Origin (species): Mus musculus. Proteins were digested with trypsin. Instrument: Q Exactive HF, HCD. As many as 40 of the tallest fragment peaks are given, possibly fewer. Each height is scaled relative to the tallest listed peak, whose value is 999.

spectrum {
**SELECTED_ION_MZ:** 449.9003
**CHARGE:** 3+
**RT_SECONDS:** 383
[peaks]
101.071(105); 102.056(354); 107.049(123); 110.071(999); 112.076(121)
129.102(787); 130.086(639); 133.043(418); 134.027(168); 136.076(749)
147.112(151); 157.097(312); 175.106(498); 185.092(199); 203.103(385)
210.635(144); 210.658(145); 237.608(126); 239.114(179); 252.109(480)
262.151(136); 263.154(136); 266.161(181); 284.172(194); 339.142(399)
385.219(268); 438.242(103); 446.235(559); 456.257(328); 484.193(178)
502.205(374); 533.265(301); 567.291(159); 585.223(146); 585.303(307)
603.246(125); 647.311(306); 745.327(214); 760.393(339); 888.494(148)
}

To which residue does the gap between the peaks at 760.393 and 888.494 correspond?
The distance between the peaks is 128.101, which fits the residue mass of lysine (K), 128.095.

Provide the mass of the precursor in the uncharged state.
The neutral mass is 1346.679 Da, from (m/z − 1.00728) × 3.

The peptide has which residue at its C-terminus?
The residue is arginine (R).

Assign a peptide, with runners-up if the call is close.
TTEQKLNSPSSR
Reliability: confident, 99%

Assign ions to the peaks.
{"446.235": "y4", "175.106": "a2", "203.103": "b2", "102.056": "imm. E", "760.393": "y7", "647.311": "y6", "533.265": "y5", "185.092": "b2-H2O", "888.494": "y8", "262.151": "y2", "101.071": "imm. Q"}
Probably co-isolated: HNSYTC[+57.0215]EATHK, charge 3, m/z 449.86; its peaks: y1 147.112, b2 252.109, y2 284.172, b3 339.142, y3 385.219, y4 456.257, b4 502.205, y5 585.303, y6 745.327